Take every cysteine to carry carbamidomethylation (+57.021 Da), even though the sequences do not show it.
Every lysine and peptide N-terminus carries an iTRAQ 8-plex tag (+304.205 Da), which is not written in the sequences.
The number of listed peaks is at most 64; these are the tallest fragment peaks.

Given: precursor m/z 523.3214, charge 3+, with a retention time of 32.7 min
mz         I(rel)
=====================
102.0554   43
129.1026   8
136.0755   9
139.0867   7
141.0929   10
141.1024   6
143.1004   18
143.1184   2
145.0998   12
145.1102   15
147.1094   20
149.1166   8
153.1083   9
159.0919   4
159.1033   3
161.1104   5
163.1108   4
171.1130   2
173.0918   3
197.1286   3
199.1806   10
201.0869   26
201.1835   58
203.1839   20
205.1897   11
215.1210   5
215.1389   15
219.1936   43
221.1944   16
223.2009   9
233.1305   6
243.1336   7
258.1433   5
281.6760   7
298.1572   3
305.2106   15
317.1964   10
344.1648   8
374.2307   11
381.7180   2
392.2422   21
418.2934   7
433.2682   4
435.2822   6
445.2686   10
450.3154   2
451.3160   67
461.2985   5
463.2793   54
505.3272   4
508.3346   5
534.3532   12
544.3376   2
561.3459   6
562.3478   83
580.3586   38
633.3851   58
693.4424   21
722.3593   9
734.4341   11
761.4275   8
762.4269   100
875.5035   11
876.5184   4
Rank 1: SAVAEILEK
Certainty: 99%
Modifications: only the fixed ones; Theoretical neutral mass: 1566.9442 Da; Mass error: -1.2 ppm; Matched intensity: 60%; Bond coverage: 8 of 8; Taxon: Microcystis aeruginosa; Order not shown by the fragments: none
Fragment ions: 451.3160 y1+; 580.3586 y2+; 693.4424 y3+; 392.2422 b1+; 463.2793 b2+; 562.3478 b3+; 633.3851 b4+; 762.4269 b5+; 875.5035 b6+; 281.6760 y2-H2O++; 445.2686 b2-H2O+; 544.3376 b3-H2O+; 435.2822 a2+; 534.3532 a3+; 734.4341 a5+; 143.1184 internal AV-CO; 171.1130 internal AV; 173.0918 internal AE-CO; 201.0869 internal AE; 215.1389 internal EI-CO; 243.1336 internal EI; 102.0554 E immonium; 305.2106 intact tag

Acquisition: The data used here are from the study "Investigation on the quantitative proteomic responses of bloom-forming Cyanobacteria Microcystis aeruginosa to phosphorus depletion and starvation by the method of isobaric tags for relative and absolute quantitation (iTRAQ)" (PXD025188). The sample was sourced from Microcystis aeruginosa. Sample conditions: strain: FACHB-905; material: cells; medium: BG-11 with varied phosphorus; time: 7 days; mixed conditions: phosphorus 5.4 mg/L (2 replicates), 0.054 mg/L (3 replicates), 0 mg/L (3 replicates); fraction: SCX fraction 7. Cleavage enzyme: trypsin. Instrument: Q Exactive HF (fragmentation by HCD).